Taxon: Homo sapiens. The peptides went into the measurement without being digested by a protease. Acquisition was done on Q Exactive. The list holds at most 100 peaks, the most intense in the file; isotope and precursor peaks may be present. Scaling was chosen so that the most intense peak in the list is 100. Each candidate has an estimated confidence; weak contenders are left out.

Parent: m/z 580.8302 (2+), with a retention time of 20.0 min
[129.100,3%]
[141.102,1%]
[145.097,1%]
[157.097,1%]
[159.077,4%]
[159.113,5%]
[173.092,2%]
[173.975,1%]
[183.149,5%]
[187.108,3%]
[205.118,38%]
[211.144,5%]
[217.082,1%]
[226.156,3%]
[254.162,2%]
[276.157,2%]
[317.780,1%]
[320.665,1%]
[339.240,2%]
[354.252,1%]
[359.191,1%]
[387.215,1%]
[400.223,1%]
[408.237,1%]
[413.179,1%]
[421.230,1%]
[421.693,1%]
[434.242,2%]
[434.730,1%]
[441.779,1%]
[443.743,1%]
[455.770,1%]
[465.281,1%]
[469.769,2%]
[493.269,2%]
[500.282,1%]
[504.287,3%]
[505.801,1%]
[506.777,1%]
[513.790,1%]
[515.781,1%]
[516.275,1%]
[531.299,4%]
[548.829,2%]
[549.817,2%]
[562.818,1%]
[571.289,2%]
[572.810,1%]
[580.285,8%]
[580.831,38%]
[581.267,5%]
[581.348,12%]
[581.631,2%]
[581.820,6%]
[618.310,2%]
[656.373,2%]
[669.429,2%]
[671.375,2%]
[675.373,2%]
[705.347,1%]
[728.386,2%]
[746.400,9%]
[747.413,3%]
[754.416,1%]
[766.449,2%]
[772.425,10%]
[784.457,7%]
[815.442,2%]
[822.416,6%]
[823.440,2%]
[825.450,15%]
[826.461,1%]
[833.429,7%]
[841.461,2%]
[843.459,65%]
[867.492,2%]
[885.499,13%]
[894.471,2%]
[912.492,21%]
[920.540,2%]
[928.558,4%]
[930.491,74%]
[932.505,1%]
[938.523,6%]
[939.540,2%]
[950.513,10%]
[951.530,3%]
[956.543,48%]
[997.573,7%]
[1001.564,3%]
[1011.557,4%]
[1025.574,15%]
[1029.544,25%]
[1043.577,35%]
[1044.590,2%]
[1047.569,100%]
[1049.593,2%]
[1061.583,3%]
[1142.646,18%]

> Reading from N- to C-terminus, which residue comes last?
V = valine.

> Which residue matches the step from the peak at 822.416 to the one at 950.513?
Here the gap is 128.097, a match for lysine (K) with its residue mass of 128.095.

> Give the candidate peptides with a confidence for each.
IPKKTTDTASV
Est. probability: 0.99
Runners-up: none in contention

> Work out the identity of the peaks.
{"205.118": "y2", "276.157": "y3", "822.416": "y8", "950.513": "y9", "1047.569": "y10", "211.144": "b2", "339.240": "b3", "669.429": "b6", "784.457": "b7", "885.499": "b8", "956.543": "b9", "1043.577": "b10", "187.108": "y2-18", "359.191": "y4-18", "932.505": "y9-18", "515.781": "y10-17^2", "766.449": "b7-18", "867.492": "b8-18", "938.523": "b9-18", "469.769": "b9-18^2", "1025.574": "b10-18", "183.149": "a2", "580.831": "precursor^2", "145.097": "int. TA-28", "159.077": "int. AS", "173.092": "int. TA", "217.082": "int. TD", "226.156": "int. PK", "354.252": "int. PKK", "671.375": "int. PKKTTD"}

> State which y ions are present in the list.
y2, y3, y8, y9 and y10.

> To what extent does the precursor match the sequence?
Theoretical m/z 580.8297; mass error +0.9 ppm.

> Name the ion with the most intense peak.
The m/z 1047.569 peak is y10, meaning the last 10 residues (PKKTTDTASV), charge 1+.

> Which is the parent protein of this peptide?
Coronin-1C (CORO1C, Q9ULV4), residues 425 to 435.